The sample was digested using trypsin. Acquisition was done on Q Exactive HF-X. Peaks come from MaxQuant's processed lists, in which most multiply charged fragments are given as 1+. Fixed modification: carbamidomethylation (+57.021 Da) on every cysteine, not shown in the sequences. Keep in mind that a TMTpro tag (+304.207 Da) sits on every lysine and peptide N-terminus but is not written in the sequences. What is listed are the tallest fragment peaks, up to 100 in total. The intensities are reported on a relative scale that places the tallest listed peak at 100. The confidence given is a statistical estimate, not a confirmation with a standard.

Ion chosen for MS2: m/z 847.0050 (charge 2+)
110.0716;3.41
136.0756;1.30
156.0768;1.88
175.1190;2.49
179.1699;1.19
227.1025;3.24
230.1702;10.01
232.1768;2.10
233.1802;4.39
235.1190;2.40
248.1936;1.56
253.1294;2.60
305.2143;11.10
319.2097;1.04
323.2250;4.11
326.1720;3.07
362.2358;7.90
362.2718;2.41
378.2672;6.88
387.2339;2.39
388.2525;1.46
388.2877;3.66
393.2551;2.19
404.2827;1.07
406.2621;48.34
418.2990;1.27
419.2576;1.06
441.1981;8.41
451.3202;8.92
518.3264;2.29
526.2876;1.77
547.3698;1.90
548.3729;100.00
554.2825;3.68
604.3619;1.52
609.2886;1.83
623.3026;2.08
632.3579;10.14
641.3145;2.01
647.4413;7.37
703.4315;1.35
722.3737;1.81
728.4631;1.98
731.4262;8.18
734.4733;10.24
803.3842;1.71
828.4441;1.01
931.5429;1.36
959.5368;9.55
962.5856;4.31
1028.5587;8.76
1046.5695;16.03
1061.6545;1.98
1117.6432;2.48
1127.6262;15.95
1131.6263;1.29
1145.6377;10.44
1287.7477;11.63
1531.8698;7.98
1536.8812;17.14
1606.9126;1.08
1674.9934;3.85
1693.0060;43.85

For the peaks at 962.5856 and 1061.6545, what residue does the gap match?
The gap equals 99.0689 and corresponds to valine (V), which has a residue mass of 99.0684.

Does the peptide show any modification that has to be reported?
None to report.

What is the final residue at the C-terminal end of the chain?
K = lysine.

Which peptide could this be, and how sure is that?
TPEVDISVPK - almost certain

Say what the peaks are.
227.1025  internal-PE
305.2143  tag ion
326.1720  internal-PEV
378.2672  a(1)
406.2621  b(1)
441.1981  internal-PEVD
451.3202  y(1)
548.3729  y(2)
554.2825  internal-PEVDI
604.3619  a(3)
632.3579  b(3)
641.3145  internal-PEVDIS
647.4413  y(3)
703.4315  a(4)
731.4262  b(4)
734.4733  y(4)
828.4441  b(5)-H2O
931.5429  a(6)
959.5368  b(6)
962.5856  y(6)
1028.5587  b(7)-H2O
1046.5695  b(7)
1061.6545  y(7)
1117.6432  a(8)
1127.6262  b(8)-H2O
1145.6377  b(8)
1287.7477  y(9)
1693.0060  p

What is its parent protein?
Protein AHNAK2 isoform X1 (AHNAK2, A0A9F5IB33), residues 2016 to 2025.